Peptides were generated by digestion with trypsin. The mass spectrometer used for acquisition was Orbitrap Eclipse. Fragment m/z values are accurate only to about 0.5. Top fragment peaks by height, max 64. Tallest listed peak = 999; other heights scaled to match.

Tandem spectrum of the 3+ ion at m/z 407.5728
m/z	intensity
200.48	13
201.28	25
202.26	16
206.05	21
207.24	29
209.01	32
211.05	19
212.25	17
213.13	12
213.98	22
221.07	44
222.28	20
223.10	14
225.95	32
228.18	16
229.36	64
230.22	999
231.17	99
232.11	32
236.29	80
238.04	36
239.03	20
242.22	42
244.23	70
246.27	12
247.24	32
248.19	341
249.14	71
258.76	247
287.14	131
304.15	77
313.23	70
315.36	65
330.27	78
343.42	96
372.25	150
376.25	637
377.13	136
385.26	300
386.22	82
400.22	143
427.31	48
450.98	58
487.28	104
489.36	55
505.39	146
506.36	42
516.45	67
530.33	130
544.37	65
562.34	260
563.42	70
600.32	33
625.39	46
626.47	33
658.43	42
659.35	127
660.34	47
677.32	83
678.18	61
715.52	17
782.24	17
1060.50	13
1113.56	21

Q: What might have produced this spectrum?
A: [+229.1629]-GISGDWK[+229.1629]
Confidence: high

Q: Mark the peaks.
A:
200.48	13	?
201.28	25	?
202.26	16	?
206.05	21	?
207.24	29	?
209.01	32	?
211.05	19	?
212.25	17	?
213.13	12	?
213.98	22	?
221.07	44	?
222.28	20	?
223.10	14	?
225.95	32	?
228.18	16	?
229.36	64	?
230.22	999	?
231.17	99	?
232.11	32	?
236.29	80	?
238.04	36	?
239.03	20	?
242.22	42	?
244.23	70	?
246.27	12	?
247.24	32	?
248.19	341	?
249.14	71	?
258.76	247	?
287.14	131	b(1)
304.15	77	?
313.23	70	?
315.36	65	?
330.27	78	?
343.42	96	?
372.25	150	a(2)
376.25	637	y(1)
377.13	136	y(1) isotope
385.26	300	?
386.22	82	?
400.22	143	b(2)
427.31	48	?
450.98	58	?
487.28	104	b(3)
489.36	55	?
505.39	146	?
506.36	42	?
516.45	67	?
530.33	130	?
544.37	65	?
562.34	260	y(2)
563.42	70	y(2) isotope
600.32	33	?
625.39	46	?
626.47	33	?
658.43	42	?
659.35	127	b(5)
660.34	47	?
677.32	83	y(3)
678.18	61	?
715.52	17	?
782.24	17	?
1060.50	13	?
1113.56	21	?